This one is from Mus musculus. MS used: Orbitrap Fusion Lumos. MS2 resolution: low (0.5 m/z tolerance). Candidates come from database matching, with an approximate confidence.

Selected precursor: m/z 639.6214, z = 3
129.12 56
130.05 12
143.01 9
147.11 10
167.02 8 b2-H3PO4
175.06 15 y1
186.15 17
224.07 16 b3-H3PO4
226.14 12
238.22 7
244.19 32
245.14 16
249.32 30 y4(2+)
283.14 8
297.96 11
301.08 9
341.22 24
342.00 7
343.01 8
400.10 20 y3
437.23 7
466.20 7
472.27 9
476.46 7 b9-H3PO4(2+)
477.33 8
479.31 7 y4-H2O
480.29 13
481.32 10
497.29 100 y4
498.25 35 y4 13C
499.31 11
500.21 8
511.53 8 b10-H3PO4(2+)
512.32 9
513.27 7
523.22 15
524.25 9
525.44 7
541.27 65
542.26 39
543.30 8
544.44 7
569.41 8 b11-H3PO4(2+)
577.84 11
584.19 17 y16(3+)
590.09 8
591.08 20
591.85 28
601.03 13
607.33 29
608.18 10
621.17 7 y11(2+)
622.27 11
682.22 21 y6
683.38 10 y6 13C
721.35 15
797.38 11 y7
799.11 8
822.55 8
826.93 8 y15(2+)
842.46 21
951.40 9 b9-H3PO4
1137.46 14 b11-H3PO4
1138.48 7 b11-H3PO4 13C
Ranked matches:
1. S[Phospho]PGTRPEDEADGKPPQR (98%)
Theoretical neutral mass: 1915.8425 Da | Source protein: Sodium- and chloride-dependent taurine transporter (Slc6a6, O35316) | Position in protein: 25-41 | Species: Mus musculus | Observed mass: 1915.842 Da